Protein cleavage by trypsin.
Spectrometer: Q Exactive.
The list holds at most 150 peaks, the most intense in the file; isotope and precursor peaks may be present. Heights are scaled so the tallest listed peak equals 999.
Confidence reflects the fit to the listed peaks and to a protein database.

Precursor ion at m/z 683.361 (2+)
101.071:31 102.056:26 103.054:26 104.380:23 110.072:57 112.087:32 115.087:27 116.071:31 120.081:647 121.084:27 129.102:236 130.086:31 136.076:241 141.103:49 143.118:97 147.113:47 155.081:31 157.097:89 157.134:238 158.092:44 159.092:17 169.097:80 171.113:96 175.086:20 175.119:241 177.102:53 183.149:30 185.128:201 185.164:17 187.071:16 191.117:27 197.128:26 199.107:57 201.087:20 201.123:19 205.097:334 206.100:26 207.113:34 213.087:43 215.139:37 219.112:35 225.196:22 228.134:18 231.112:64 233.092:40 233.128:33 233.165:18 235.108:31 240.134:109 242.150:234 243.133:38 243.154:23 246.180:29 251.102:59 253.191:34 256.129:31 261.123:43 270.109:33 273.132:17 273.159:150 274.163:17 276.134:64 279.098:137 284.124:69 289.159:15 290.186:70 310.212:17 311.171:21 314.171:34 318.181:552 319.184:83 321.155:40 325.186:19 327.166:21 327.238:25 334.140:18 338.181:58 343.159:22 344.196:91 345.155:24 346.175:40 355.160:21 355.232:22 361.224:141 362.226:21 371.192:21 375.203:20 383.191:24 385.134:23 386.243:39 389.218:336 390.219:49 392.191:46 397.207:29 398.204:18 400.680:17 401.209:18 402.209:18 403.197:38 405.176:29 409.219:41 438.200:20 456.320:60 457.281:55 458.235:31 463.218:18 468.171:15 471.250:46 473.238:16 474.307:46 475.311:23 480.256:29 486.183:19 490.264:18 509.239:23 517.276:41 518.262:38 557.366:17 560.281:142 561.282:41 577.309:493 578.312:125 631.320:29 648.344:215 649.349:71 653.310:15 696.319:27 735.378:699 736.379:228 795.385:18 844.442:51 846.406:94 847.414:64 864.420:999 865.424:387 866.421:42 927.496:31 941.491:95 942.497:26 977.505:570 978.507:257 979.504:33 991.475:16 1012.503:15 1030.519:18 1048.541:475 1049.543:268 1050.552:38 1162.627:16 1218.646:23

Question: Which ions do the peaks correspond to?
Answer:
175.119  y1
338.181  y2
409.219  y3
480.256  y4
577.309  y5
648.344  y6
735.378  y7
864.420  y8
977.505  y9
1048.541  y10
1218.646  y12
205.097  b2
318.181  b3
389.218  b4
158.092  y1-NH3
321.155  y2-NH3
392.191  y3-NH3
560.281  y5-NH3
631.320  y6-NH3
846.406  y8-H2O
177.102  a2
290.186  a3
361.224  a4
141.103  internal-AP-CO
143.118  internal-GI-CO
157.134  internal-IA-CO
169.097  internal-AP
171.113  internal-GI
185.128  internal-IA
207.113  internal-AY-CO
215.139  internal-IE-CO
235.108  internal-AY
240.134  internal-APA
242.150  internal-GIA
243.133  internal-IE
256.129  internal-SAP
311.171  internal-APAA
314.171  internal-AIE
327.166  internal-SAPA
355.232  internal-GIAI
403.197  internal-PAAY
102.056  E immonium
112.087  R-NH3 immonium
120.081  F immonium
136.076  Y immonium
121.084  F immonium+i
206.100  b2+i
243.154  internal-GIA+i
319.184  b3+i
362.226  a4+i
390.219  b4+i
561.282  y5-NH3+i
578.312  y5+i
649.349  y6+i
736.379  y7+i
847.414  y8-H2O+i
865.424  y8+i
866.421  y8+2i
978.507  y9+i
979.504  y9+2i
1049.543  y10+i
1050.552  y10+2i

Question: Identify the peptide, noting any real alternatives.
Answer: FGIAIESAPAAYR
Assignment confidence: near certain, 99%
Alternatives: n/a